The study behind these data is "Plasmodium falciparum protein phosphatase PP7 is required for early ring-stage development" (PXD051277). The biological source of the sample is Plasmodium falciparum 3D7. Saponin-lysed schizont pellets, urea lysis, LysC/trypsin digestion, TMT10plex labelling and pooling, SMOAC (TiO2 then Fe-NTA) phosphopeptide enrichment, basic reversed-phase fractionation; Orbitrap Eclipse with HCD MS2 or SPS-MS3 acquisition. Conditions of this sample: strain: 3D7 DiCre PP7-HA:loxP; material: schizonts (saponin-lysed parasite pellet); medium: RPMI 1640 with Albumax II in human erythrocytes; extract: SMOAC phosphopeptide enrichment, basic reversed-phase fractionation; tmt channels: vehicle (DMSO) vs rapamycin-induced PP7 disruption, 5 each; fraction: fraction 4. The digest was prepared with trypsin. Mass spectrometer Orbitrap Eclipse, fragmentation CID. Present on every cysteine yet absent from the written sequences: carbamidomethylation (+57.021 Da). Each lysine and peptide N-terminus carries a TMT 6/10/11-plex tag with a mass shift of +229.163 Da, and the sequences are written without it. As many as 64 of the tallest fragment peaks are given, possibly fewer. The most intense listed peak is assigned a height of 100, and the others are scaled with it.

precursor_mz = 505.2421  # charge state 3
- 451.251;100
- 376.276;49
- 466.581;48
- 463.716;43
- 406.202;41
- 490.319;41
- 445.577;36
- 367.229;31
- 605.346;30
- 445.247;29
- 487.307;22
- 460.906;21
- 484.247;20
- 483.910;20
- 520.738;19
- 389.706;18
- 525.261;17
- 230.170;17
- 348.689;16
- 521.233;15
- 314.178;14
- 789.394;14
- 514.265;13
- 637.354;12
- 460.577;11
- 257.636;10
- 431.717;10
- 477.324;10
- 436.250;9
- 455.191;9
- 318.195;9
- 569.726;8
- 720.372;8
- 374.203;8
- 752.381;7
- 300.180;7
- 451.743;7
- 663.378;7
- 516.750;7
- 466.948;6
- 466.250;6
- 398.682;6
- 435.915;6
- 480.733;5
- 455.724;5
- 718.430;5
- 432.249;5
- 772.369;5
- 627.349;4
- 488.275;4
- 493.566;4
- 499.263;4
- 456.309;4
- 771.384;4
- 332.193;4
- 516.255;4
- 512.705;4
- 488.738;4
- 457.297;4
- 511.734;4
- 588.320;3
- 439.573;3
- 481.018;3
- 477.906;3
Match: HM(ox)LS(ph)DDNK (99%)
Modifications: oxidation on M2 and phosphorylation on S4
Error: -0.3 ppm
Matched intensity: 48%
Backbone bonds with an ion: 7 of 7
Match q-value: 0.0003
Protein match: Uncharacterized protein (PF3D7_1457900, Q8IKQ1)
Residues: 3261-3268
Organism: Plasmodium falciparum
Order taken from the database: none
Fragment ions: 376.276: y1, 490.319: y2, 605.346: y3, 720.372: y4, 367.229: b1, 514.265: b2, 257.636: b2^2, 627.349: b3, 314.178: b3^2, 455.191: b5^2, 512.705: b6^2, 569.726: b7^2, 588.320: y3-NH3, 789.394: y5-H3PO4, 451.743: y6-H3PO4^2, 525.261: y7-H3PO4^2, 348.689: b4-H3PO4^2, 406.202: b5-H3PO4^2, 463.716: b6-H3PO4^2, 520.738: b7-H3PO4^2, 483.910: p-CH4SO^3, 230.170: tag ion, 484.247: p-CH4SO^3 iso1